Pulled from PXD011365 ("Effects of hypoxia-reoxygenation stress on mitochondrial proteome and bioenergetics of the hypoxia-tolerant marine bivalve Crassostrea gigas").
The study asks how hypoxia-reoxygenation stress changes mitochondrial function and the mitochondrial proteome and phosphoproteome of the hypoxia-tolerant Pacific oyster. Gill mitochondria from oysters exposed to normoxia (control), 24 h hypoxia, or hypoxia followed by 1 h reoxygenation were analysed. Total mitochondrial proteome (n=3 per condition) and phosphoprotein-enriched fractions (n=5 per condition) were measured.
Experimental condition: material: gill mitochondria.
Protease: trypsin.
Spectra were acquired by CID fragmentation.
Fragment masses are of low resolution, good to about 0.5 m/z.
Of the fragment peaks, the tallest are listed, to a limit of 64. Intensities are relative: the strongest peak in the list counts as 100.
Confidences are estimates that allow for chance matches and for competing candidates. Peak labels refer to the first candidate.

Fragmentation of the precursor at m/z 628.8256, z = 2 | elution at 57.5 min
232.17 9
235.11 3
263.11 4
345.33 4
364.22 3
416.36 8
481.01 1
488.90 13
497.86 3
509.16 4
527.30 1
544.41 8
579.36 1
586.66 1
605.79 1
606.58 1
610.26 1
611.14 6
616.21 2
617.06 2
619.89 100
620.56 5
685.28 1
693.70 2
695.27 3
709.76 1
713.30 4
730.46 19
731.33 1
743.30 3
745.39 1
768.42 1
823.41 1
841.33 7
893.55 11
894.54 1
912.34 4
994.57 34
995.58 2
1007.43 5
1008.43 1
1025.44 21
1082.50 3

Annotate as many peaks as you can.
ion	m/z
y2	232.17
a2	235.11
b2	263.11
y3	345.33
b3	364.22
y4	416.36
y8-H2O²⁺	488.90
y8²⁺	497.86
b4-H2O	509.16
y5	544.41
p-H2O²⁺	619.89
b5-H2O	695.27
b5	713.30
y6	730.46
y6 isotope	731.33
b6	841.33
y7	893.55
b7	912.34
y8	994.57
y8 isotope	995.58
b8-H2O	1007.43
b8	1025.44
b9	1082.50

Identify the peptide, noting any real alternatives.
VYTYWQALGR
Match confidence: 99%
Other contenders: none